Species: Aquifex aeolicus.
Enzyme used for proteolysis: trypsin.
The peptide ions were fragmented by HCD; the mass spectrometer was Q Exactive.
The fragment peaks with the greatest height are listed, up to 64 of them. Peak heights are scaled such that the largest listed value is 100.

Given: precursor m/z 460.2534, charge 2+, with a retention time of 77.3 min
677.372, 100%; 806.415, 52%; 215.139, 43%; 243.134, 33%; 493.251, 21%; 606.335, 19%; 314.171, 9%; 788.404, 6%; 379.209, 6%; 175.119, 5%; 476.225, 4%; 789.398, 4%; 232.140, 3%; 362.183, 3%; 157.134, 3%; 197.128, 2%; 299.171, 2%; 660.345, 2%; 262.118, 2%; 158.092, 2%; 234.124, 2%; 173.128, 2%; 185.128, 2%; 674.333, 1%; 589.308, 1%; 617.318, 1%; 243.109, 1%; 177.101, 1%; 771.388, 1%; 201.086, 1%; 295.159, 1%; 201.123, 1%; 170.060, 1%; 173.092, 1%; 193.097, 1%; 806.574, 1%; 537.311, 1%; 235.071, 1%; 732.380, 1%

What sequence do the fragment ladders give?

Precursor record: m/z 460.2534 | charge 2+ | neutral mass 918.492 Da.

y series, C-terminal residue first, counted from water plus a proton (19.018):
y1 175.119: +156.101 = R
y2 232.140: +57.021 = G
y3 379.209: +147.069 = F
y4 493.251: +114.042 = N
y5 606.335: +113.084 = L/I
y6 677.372: +71.037 = A
y7 806.415: +129.043 = E
MH+ minus the last y ion: 113.08 = L/I

Starting from a proton (1.007), the b series reads from the N-terminus:
b2 243.134: +242.127 = possibly E + L/I, or K + N (order not shown)
b3 314.171: +71.037 = A

IEALNFGR matches; calculated mass 918.492 Da. These steps cannot tell L from I.

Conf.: very strong
Annotated peaks:
* 157.134 = AL-CO internal
* 158.092 = y1-NH3
* 173.092 = EA-CO internal
* 175.119 = y1
* 185.128 = AL internal
* 201.086 = EA internal
* 215.139 = a2
* 232.140 = y2
* 234.124 = NF-CO internal
* 243.134 = b2
* 262.118 = NF internal
* 295.159 = y5-NH3(2+)
* 299.171 = ALN internal
* 314.171 = b3
* 362.183 = y3-NH3
* 379.209 = y3
* 476.225 = y4-NH3
* 493.251 = y4
* 589.308 = y5-NH3
* 606.335 = y5
* 660.345 = y6-NH3
* 677.372 = y6
* 788.404 = y7-H2O
* 806.415 = y7